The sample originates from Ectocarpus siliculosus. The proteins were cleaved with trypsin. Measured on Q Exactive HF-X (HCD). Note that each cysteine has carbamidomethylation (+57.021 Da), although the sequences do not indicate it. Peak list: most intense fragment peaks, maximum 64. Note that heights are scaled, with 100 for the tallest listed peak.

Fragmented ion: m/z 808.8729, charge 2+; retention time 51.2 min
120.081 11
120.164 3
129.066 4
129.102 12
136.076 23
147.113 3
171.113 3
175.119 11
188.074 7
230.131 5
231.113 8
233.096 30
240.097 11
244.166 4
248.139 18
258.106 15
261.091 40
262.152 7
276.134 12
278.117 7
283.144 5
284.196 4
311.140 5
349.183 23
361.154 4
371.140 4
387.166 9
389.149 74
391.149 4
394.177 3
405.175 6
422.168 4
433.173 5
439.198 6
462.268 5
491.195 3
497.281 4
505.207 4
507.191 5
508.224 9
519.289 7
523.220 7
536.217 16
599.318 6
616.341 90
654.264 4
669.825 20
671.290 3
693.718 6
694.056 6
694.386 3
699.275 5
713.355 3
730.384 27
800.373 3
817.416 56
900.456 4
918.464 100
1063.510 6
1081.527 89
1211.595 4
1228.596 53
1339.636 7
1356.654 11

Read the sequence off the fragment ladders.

Precursor record: m/z 808.8729 | charge 2+ | neutral mass 1615.731 Da.

Beginning at water plus a proton (19.018), read the y ions from the C-terminus:
y1 175.119: +156.101 = R
y2 262.152: +87.033 = S
y3 349.183: +87.031 = S
y4 462.268: +113.085 = L/I
y5 519.289: +57.021 = G
y6 616.341: +97.052 = P
y7 730.384: +114.043 = N
y8 817.416: +87.032 = S
y9 918.464: +101.048 = T
y10 1081.527: +163.063 = Y
y11 1228.596: +147.069 = F
y12 1356.654: +128.058 = Q
From the last y ion to the whole peptide (MH+): 260.08 = a gap, perhaps E + M

b ions read from the N-terminal end; the starting point is a proton (1.007):
b2 261.091: +260.084 = a gap, perhaps E + M
b3 389.149: +128.058 = Q
b4 536.217: +147.068 = F
b5 699.275: +163.058 = Y

Reading, N- to C-terminus: [260.084]QFYTSNPGLSSR (unresolved stretches are given as masses). L = Leu or Ile.

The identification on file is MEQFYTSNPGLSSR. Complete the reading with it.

260.084 Da is ME, whose residues add up to 260.083.
Calculated mass 1615.730 Da; observed 1615.731 Da.

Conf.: 99%
Interpreted peaks: imm(F) 120.081, imm(Y) 136.076, int(GL) 171.113, y1+ 175.119, a2+ 233.096, int(EQ-H2O) 240.097, int(QF-CO) 248.139, int(EQ) 258.106, b2+ 261.091, y2+ 262.152, int(QF) 276.134, int(FY-CO) 283.144, int(FY) 311.140, y3+ 349.183, a3+ 361.154, b3-H2O+ 371.140, int(EQF-H2O) 387.166, b3+ 389.149, int(EQF) 405.175, int(QFY) 439.198, y4+ 462.268, a4+ 508.224, y5+ 519.289, b4+ 536.217, y6-NH3+ 599.318, y6+ 616.341, y12-H2O++ 669.825, a5+ 671.290, b5+ 699.275, y7-NH3+ 713.355, y7+ 730.384, y8+ 817.416, y9-H2O+ 900.456, y9+ 918.464, y10-H2O+ 1063.510, y10+ 1081.527, y11+ 1228.596, y12-NH3+ 1339.636, y12+ 1356.654